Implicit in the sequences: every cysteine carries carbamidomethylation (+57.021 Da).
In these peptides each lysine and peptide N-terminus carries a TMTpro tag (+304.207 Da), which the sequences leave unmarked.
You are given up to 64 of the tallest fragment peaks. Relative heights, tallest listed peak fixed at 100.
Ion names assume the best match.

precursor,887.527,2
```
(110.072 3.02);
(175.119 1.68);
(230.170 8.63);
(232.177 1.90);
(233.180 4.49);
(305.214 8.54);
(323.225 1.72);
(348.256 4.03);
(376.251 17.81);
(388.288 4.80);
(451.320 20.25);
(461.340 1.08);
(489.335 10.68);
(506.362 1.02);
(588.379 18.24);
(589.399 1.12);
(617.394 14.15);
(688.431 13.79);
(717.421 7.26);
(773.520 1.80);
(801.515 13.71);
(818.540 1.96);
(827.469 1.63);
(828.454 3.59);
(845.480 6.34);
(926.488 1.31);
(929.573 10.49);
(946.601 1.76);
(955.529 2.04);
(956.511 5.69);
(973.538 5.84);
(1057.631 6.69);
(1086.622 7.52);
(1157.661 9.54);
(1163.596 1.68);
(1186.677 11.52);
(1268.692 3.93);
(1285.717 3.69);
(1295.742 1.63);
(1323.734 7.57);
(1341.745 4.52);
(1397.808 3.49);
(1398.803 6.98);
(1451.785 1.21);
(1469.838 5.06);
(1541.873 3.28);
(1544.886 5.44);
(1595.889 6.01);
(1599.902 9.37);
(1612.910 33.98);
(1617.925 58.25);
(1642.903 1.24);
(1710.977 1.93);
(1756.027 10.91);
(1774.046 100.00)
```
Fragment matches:
- immonium H, 110.072
- intact tag, 305.214
- a1, 348.256
- b1, 376.251
- y1, 451.320
- a2, 461.340
- b2, 489.335
- y2, 588.379
- a3, 589.399
- b3, 617.394
- b4, 688.431
- y3, 717.421
- a5, 773.520
- b5, 801.515
- y4-H2O, 827.469
- y4-NH3, 828.454
- y4, 845.480
- b6, 929.573
- y5-H2O, 955.529
- y5-NH3, 956.511
- y5, 973.538
- b7, 1057.631
- y6, 1086.622
- y7, 1157.661
- b8, 1186.677
- y8-NH3, 1268.692
- y8, 1285.717
- a9, 1295.742
- b9, 1323.734
- y9, 1398.803
- precursor, 1774.046
Top candidate: ALQALQQEHK
Probability correct: 99%
Also possible: none found
Explained intensity: 65%; Cleavages seen: 9 of 9; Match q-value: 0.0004; Organism: Python bivittatus

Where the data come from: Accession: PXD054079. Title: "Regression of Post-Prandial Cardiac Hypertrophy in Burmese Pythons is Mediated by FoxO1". Sample species: Python bivittatus. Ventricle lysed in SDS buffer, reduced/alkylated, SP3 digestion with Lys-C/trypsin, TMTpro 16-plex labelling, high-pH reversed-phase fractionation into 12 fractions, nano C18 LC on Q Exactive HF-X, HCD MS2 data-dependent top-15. Sample conditions: material: heart ventricle tissue; mixed: pooled feeding timepoints (TMT multiplex). Digestion protease: trypsin. Acquisition instrument: Q Exactive HF-X. Fragment m/z values are singly charged equivalents where a charge could be assigned, and as recorded otherwise.